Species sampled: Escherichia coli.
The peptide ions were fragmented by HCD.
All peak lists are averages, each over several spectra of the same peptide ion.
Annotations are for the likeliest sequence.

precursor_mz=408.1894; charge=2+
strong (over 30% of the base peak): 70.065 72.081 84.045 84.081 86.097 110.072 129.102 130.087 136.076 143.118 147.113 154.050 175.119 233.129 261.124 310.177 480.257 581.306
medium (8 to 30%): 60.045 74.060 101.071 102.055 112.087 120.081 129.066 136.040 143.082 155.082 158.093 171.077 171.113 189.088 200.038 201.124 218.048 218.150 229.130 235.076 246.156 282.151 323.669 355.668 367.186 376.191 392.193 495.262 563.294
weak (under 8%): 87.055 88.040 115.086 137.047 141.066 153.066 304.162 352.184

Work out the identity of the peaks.
60.045 a1
74.060 imm(T)
112.087 imm(R-NH3)
136.076 imm(Y)
158.093 y1-NH3
171.077 b2-CH4SO
175.119 y1
229.130 y2-NH3
235.076 b2
246.156 y2
282.151 y5-H2O++
355.668 y6-H2O++
376.191 precursor-CH4SO++
392.193 y3-NH3
480.257 y4
563.294 y5-H2O
581.306 y5

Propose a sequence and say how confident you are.
  SM(ox)TAYAR, probability 99%

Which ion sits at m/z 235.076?
m/z 235.076 corresponds to b2, i.e. the first 2 residues (SM), charge 1+.

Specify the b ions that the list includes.
b2.

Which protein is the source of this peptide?
Endoribonuclease YicC (yicC, P23839), residues 4 to 10.

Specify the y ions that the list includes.
y1, y2, y4 and y5.